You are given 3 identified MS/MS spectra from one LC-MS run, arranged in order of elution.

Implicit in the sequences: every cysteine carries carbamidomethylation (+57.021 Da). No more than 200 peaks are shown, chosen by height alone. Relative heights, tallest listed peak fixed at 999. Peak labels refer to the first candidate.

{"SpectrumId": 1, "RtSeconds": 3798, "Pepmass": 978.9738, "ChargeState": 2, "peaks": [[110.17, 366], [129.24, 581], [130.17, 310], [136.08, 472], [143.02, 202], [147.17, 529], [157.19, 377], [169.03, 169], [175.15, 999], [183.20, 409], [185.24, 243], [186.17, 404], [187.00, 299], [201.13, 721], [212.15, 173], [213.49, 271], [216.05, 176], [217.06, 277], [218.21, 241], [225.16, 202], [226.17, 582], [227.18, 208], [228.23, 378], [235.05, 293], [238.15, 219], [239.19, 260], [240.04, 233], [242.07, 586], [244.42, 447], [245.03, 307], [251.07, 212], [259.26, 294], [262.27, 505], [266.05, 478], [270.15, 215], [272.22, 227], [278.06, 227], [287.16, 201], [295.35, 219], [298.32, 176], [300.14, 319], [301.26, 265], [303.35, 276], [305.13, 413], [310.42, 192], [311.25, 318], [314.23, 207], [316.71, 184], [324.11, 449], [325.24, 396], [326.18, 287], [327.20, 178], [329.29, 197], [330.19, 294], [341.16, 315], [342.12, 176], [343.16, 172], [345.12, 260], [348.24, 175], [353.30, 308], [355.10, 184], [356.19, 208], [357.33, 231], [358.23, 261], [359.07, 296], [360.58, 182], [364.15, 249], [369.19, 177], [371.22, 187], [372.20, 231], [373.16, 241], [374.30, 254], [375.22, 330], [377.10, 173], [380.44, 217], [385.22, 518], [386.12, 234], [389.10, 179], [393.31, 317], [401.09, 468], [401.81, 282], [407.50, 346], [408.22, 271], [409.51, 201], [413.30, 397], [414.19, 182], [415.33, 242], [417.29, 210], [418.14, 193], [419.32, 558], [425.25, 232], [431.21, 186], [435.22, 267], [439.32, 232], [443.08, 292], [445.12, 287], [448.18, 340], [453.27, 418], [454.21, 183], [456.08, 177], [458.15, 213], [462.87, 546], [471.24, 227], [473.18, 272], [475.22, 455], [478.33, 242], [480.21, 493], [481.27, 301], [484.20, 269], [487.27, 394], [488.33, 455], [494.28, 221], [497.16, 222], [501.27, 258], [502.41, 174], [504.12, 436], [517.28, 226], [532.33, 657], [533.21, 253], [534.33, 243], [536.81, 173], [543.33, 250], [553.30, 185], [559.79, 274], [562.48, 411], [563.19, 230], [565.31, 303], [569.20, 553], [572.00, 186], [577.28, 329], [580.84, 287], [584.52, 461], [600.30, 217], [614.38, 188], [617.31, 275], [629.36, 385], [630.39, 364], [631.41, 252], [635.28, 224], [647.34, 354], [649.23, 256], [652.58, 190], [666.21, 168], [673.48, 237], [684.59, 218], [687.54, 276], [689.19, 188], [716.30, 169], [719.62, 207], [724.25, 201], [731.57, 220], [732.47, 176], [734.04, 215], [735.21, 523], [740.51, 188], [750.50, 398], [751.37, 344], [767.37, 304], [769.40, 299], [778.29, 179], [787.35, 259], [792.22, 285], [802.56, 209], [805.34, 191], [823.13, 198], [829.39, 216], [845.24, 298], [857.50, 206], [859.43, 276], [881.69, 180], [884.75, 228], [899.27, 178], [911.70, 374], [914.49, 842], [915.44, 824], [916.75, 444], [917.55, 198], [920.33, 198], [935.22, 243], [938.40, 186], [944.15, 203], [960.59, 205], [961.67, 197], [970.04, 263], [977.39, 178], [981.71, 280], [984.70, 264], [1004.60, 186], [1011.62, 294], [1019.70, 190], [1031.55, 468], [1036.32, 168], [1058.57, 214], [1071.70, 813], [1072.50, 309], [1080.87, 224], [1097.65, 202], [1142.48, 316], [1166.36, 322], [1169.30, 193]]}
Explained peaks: 147.17 y1+ +K | 262.27 y2+ +D | 375.22 y3+ +L | 488.33 y4+ +L | 1011.62 y8+ | 305.13 b3+ +CGS | 419.32 b4+ +N | 532.33 b5+ +I | 647.34 b6+ +D | 859.43 b8+ +LV | 129.24 y1-H2O+ | 357.33 y3-H2O+ | 857.50 y7-NH3+ | 287.16 b3-H2O+ | 629.36 b6-H2O+ | 970.04 p-H2O++ | 110.17 imm(H) | 533.21 b5+ iso1
Top candidate: CGSNIDLVSHQEELLDK
Estimated probability: 99%
Modifications: only the fixed ones
Error: +3.7 ppm
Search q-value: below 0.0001

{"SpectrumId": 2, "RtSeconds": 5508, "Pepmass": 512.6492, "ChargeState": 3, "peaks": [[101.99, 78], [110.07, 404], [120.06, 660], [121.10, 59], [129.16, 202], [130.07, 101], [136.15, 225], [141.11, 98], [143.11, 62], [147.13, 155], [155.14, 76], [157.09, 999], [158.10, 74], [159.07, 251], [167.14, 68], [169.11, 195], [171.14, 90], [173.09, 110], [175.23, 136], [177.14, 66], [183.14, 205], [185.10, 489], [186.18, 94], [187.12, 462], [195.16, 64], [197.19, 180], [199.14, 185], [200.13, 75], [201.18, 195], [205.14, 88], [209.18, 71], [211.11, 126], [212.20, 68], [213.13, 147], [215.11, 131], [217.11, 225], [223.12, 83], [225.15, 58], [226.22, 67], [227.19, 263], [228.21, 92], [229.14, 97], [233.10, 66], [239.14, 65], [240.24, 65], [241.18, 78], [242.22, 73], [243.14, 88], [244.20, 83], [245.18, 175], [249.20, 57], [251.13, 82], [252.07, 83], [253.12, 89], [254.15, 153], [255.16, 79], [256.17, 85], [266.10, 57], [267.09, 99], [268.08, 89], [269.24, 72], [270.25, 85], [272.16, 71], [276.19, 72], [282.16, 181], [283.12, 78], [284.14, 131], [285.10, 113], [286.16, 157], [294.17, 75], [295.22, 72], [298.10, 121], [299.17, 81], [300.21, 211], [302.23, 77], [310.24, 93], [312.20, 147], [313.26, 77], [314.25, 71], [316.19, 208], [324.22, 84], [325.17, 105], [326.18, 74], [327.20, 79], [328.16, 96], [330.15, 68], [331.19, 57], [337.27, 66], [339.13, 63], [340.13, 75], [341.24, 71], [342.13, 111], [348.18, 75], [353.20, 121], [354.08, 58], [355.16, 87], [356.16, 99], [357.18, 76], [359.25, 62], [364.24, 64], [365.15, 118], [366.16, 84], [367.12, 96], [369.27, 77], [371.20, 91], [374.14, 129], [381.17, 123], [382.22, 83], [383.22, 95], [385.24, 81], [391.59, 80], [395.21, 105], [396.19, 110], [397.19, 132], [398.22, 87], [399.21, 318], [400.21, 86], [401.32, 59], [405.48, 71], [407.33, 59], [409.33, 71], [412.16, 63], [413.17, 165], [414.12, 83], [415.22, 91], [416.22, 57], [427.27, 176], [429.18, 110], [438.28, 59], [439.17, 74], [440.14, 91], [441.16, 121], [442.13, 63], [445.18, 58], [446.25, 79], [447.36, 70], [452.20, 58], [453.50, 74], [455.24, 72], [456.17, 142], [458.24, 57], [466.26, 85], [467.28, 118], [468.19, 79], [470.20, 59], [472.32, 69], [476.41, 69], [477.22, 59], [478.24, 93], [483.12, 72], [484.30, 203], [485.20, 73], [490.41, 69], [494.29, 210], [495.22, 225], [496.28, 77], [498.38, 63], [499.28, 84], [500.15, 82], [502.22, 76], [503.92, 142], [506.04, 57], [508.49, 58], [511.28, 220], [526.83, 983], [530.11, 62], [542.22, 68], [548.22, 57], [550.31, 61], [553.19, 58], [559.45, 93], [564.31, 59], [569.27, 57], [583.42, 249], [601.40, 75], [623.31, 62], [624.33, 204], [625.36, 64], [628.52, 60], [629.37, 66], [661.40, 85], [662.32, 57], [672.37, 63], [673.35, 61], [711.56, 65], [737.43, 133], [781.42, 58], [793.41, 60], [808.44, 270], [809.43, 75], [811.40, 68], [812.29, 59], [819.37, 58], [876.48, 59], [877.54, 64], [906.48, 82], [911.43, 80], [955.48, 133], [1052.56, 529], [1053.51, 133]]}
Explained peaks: 147.13 y1+ +K | 374.14 y3+ +NL | 624.33 y5+ +LH | 737.43 y6+ +L | 808.44 y7+ +A | 955.48 y8+ +F | 478.24 y8++ | 1052.56 y9+ +P | 526.83 y9++ | 583.42 y10++ +I | 185.10 b2+ +AL | 272.16 b3+ +S | 371.20 b4+ +V | 484.30 b5+ +I | 254.15 b3-H2O+ | 353.20 b4-H2O+ | 466.26 b5-H2O+ | 157.09 a2+ | 110.07 imm(H) | 120.06 imm(F) | 485.20 b5+ iso1 | 625.36 y5+ iso1 | 809.43 y7+ iso1 | 1053.51 y9+ iso1
Top candidate: ALSVIPFALLHNLK
Estimated probability: 99%
Modifications: none
Error: +1.5 ppm
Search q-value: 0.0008

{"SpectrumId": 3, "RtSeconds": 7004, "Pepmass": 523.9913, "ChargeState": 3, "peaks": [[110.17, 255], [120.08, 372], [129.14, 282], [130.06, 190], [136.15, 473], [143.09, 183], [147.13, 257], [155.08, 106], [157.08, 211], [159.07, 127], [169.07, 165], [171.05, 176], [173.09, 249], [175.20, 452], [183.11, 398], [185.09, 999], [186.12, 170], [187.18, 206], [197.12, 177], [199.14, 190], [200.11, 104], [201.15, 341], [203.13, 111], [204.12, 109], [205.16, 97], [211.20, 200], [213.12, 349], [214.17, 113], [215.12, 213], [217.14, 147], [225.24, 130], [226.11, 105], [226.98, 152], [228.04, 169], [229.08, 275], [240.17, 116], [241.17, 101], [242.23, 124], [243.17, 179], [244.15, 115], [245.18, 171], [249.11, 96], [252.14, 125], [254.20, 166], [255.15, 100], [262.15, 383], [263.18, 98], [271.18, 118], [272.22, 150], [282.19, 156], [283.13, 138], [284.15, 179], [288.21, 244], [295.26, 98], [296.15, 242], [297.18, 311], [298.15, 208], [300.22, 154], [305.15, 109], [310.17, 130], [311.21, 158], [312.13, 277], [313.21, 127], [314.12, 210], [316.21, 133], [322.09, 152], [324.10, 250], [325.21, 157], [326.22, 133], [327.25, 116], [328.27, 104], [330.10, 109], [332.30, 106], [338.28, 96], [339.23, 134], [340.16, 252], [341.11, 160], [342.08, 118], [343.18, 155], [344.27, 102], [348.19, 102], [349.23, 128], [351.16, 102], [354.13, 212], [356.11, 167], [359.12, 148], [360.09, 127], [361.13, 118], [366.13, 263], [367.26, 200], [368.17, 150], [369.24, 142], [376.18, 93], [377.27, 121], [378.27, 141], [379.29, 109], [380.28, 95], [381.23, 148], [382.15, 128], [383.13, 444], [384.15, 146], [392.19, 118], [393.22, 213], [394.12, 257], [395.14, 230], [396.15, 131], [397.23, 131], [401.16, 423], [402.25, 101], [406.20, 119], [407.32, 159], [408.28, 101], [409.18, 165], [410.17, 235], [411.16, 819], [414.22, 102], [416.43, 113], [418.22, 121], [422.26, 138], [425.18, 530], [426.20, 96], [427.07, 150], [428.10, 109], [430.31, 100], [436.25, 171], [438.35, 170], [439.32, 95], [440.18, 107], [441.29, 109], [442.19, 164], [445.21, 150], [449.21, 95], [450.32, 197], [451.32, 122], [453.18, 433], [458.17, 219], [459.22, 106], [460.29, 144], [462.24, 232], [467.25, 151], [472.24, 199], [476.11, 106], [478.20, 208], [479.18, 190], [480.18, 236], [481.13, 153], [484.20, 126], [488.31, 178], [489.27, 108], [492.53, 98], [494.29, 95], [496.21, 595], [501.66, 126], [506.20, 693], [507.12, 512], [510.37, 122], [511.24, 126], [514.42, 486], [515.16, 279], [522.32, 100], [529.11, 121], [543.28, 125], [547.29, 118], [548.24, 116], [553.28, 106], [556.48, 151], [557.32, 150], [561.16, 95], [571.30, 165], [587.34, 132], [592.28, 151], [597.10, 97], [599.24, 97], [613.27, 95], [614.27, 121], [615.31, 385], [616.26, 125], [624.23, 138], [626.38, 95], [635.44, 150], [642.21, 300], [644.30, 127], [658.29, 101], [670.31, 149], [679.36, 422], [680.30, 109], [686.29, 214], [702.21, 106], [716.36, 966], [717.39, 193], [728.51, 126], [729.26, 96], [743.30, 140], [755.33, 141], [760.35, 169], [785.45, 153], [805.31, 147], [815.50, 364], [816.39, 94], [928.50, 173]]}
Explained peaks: 175.20 y1+ +R | 288.21 y2+ +L | 401.16 y3+ +L | 514.42 y4+ +L | 615.31 y5+ +T | 716.36 y6+ +T | 815.50 y7+ +V | 928.50 y8+ +L | 201.15 b2+ +LS | 343.18 b4+ +AA | 472.24 b5+ +E | 571.30 b6+ +V | 755.33 b8+ +AL | 383.13 y3-H2O+ | 496.21 y4-H2O+ | 642.21 b7+ or b13++ | 384.15 y3-H2O+ iso1 | 402.25 y3+ iso1 | 616.26 y5+ iso1 | 717.39 y6+ iso1 | 816.39 y7+ iso1
Top candidate: LSAAEVALVTTLLLR
Estimated probability: 99%
Modifications: none
Error: +1.2 ppm
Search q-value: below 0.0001

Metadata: Sample organism: Salmonella phage SPN3US. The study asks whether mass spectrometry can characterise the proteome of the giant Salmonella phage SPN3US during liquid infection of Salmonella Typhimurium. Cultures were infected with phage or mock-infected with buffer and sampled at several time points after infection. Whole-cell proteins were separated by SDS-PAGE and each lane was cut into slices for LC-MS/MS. Sample conditions: material: cells; medium: M9CA medium with glucose. The protease used was trypsin. Tandem mass spectra were obtained on Orbitrap Fusion Lumos. Fragment m/z values are accurate only to about 0.5.